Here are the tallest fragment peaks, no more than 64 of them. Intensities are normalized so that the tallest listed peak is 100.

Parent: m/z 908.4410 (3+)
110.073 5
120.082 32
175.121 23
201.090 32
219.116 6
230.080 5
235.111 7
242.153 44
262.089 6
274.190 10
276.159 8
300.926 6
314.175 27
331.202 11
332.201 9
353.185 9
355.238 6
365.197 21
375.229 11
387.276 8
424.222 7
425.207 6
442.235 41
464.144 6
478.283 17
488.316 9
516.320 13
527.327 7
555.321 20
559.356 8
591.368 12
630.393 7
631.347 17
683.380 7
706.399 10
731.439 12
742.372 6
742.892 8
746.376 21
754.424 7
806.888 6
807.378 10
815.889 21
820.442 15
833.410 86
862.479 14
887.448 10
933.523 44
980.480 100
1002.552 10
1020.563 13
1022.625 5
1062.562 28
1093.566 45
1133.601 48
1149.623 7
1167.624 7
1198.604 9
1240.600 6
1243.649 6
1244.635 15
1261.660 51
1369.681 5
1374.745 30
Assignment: INHLLDNLSFSDNM(+15.99)LFSDDELVR
Confidence: 0.90
Calculated mass: 2722.2908 Da
Mass error: +3.8 ppm
Share of listed intensity explained: 53%
Cleavages seen: 19 of 22
Neutral mass: 2722.301 Da
Ions assigned:
mz,ion
110.07,Imm-H
120.08,Imm-F
175.12,y1
230.08,internal-DN
235.11,internal-SF
262.09,internal-NM(+15.99)
274.19,y2
365.20,b3
387.28,y3
478.28,b4
516.32,y4
591.37,b5
631.35,y5
706.40,b6
742.37,b13^2
746.38,y6
806.89,b14-H2O^2
807.38,b14-NH3^2
815.89,b14^2
820.44,b7
833.41,y7
933.52,b8
980.48,y8
1002.55,b9-H2O
1020.56,b9
1093.57,y9
1149.62,b10-H2O
1167.62,b10
1240.60,y10
1369.68,b12
Likely interfering peptide: AELQIQAEAMTAALVEK [z=2] - b2 201.09, y2 276.16, b3 314.18, y3 375.23, b4 442.24, y4 488.32, b5 555.32, y6 630.39, b6 683.38, y7 731.44, y8 862.48, y10 1062.56, y11 1133.60, y12 1261.66, y13 1374.75

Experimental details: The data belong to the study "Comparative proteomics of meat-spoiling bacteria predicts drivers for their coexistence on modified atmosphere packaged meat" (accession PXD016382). Recorded for this sample: material: bacterial cells; medium: meat simulation medium; time: exponential growth phase. Protease for the digest: trypsin. Peptides were fragmented with HCD and the spectra were recorded on Q Exactive HF-X.